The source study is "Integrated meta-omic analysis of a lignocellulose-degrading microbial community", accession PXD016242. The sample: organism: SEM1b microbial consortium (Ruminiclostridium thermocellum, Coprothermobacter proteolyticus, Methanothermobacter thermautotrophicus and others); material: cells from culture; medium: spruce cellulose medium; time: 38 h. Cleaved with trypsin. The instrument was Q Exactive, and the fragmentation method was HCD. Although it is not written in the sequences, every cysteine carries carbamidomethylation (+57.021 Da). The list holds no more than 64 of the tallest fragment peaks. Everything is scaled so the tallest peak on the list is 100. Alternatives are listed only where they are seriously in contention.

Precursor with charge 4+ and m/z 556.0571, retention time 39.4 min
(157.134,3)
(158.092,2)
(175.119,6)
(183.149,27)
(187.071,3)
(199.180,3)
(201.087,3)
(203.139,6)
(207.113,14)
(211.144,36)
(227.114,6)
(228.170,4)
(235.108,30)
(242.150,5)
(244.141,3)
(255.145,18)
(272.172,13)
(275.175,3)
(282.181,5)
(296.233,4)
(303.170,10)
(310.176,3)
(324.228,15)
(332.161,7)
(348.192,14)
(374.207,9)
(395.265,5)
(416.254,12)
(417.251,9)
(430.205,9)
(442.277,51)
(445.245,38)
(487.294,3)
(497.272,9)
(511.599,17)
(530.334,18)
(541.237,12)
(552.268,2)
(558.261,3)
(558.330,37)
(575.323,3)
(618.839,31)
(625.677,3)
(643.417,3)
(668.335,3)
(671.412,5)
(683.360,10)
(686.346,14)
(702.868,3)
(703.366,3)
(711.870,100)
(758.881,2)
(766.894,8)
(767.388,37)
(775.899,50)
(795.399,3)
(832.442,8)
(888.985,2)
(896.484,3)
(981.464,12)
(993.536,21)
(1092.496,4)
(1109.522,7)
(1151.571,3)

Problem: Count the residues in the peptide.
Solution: 20 residues.

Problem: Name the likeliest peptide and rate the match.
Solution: YALPLIQGESRPPIEDGLPR
Confidence: 99%
Runners-up: none

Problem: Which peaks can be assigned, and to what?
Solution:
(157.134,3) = unknown
(158.092,2) = y1-NH3
(175.119,6) = y1
(183.149,27) = int. LP-CO
(187.071,3) = int. GE
(199.180,3) = unknown
(201.087,3) = unknown
(203.139,6) = unknown
(207.113,14) = a2
(211.144,36) = int. LP
(227.114,6) = unknown
(228.170,4) = unknown
(235.108,30) = b2
(242.150,5) = int. IQ
(244.141,3) = int. SR
(255.145,18) = y2-NH3
(272.172,13) = y2
(275.175,3) = unknown
(282.181,5) = int. ALP
(296.233,4) = unknown
(303.170,10) = unknown
(310.176,3) = unknown
(324.228,15) = int. LPL
(332.161,7) = unknown
(348.192,14) = b3
(374.207,9) = unknown
(395.265,5) = int. ALPL
(416.254,12) = unknown
(417.251,9) = a4
(430.205,9) = int. GESR
(442.277,51) = y4
(445.245,38) = b4
(487.294,3) = unknown
(497.272,9) = y9++
(511.599,17) = unknown
(530.334,18) = a5
(541.237,12) = unknown
(552.268,2) = int. PPIED
(558.261,3) = unknown
(558.330,37) = b5
(575.323,3) = y10++
(618.839,31) = y11++
(625.677,3) = unknown
(643.417,3) = a6
(668.335,3) = y6-H2O
(671.412,5) = b6
(683.360,10) = y12++
(686.346,14) = y6
(702.868,3) = y13-H2O++
(703.366,3) = y13-H2O++ M+1
(711.870,100) = y13++
(758.881,2) = unknown
(766.894,8) = y14-H2O++
(767.388,37) = y14-NH3++
(775.899,50) = y14++
(795.399,3) = unknown
(832.442,8) = y15++
(888.985,2) = y16++
(896.484,3) = y8
(981.464,12) = unknown
(993.536,21) = y9
(1092.496,4) = unknown
(1109.522,7) = unknown
(1151.571,3) = unknown

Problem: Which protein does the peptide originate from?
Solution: Pyrophosphate--fructose 6-phosphate 1-phosphotransferase (pfp, A3DCA6, Acetivibrio thermocellus), residues 385 to 404.

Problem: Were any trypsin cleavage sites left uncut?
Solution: None.

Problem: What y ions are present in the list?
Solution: y1, y2, y4, y6, y8, y9, y10, y11, y12, y13, y14, y15 and y16.